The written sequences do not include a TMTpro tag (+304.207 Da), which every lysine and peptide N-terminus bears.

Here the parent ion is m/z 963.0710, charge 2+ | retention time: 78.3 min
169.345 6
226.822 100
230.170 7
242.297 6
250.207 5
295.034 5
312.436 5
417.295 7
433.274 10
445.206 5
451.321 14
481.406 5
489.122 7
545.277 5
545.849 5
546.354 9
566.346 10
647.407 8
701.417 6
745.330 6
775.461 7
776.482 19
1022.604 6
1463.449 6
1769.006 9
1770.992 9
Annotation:
| m/z | ion |
|---|---|
| 776.482 | y(4) |
| 451.321 | y(1) |
| 566.346 | y(2) |
| 433.274 | b(1) |
| 546.354 | b(2) |
| 647.407 | b(3) |
| 775.461 | b(5) |
| 701.417 | b(4)-17 |
Call: QLTAGVFQPLDK (prob. 99%)
Calculated mass: 1924.1279 Da
Error: -0.2 ppm
Matched intensity: 29%
Bond coverage: 7 of 11
Residues whose order the peaks leave open: A4-G5, V6-Q8, P9-L10

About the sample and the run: Digestion protease: trypsin. Instrument used: Orbitrap Fusion Lumos.